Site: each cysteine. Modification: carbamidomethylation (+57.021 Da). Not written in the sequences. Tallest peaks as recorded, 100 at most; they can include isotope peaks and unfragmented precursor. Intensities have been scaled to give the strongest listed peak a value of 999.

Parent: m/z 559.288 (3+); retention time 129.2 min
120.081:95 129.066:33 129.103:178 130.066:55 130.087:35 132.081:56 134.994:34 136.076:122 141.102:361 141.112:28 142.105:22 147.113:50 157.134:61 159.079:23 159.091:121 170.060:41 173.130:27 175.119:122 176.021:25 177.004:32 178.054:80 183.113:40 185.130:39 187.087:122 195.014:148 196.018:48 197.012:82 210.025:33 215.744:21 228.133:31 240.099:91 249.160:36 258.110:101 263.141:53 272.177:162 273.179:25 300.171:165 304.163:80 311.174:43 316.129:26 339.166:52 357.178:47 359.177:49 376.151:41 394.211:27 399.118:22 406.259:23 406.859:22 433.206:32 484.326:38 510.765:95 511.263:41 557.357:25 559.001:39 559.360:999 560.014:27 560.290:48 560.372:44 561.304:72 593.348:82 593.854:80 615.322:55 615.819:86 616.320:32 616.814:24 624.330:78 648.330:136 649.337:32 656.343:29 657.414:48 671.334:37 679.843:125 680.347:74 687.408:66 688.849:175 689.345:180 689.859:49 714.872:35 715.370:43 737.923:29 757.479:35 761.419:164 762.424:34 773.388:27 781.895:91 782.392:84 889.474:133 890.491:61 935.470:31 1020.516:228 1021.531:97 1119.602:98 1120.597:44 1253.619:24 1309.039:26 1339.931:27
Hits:
* LWEQVMQLSKEER (99%)
Elemental formula: C73H118N20O23S; Matched intensity: 43%; Organism: Staphylococcus aureus
Fragment matches: 159.091 immonium W, 175.119 y1+, 240.099 internal-EQ-H2O, 258.110 internal-EQ, 272.177 a2+, 273.179 a2+ 13C, 300.171 b2+, 304.163 y2+, 316.129 internal-WE, 339.166 internal-EQV-H2O, 357.178 internal-EQV, 359.177 internal-QVM, 433.206 y3+, 510.765 y8++, 511.263 y8++ 13C, 561.304 y4+, 615.322 y10-H2O++, 615.819 y10-NH3++, 616.320 y10-NH3++ 13C, 624.330 y10++, 648.330 y5+, 649.337 y5+ 13C, 656.343 b5+, 679.843 y11-H2O++, 680.347 y11-H2O++ 13C, 688.849 y11++, 689.345 y11++ 13C, 761.419 y6+, 762.424 y6+ 13C, 773.388 y12-NH3++, 781.895 y12++, 782.392 y12++ 13C, 889.474 y7+, 1020.516 y8+, 1119.602 y9+, 1120.597 y9+ 13C

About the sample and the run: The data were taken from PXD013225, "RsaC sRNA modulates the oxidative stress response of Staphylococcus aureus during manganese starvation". The sample was sourced from Staphylococcus aureus. Conditions of this sample: material: cytoplasmic proteins; method: label-free nanoLC-MS/MS. Protease used: trypsin.